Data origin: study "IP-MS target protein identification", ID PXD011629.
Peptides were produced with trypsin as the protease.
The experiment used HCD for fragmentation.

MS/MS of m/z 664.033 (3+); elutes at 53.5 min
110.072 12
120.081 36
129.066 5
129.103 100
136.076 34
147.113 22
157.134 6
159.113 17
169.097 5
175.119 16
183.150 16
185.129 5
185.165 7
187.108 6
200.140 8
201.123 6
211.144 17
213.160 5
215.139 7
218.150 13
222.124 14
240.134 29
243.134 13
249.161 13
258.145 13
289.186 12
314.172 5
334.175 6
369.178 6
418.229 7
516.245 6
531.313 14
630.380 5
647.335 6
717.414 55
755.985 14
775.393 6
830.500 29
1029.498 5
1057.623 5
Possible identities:
1. EKEFGDKVNLLSVLEAAK	very high
Mods: none
Formula: C89H148N22O29
Calculated monoisotopic mass: 1989.0783 Da
Bonds covered: 10 of 17
Source protein: Peroxiredoxin-like 2A (PRXL2A, Q9BRX8)
Species: Homo sapiens
Precursor neutral mass: 1989.077 Da
Fragment matches: y1 (147.11); y2 (218.15); y3 (289.19); y4 (418.23); y5 (531.31); y6 (630.38); y7 (717.41); y8 (830.50); y10 (1057.62); b2 (258.15); y1-H2O (129.10); y2-H2O (200.14); y2-NH3 (201.12); b2-H2O (240.13); b3-H2O (369.18); b4-H2O (516.25); b9-H2O (1029.50); internal SV-CO (159.11); internal SV-H2O (169.10); internal VL-CO (185.17); internal SV (187.11); internal VL (213.16); internal LE-CO (215.14); internal LE (243.13); internal LEA (314.17); imm(F) (120.08)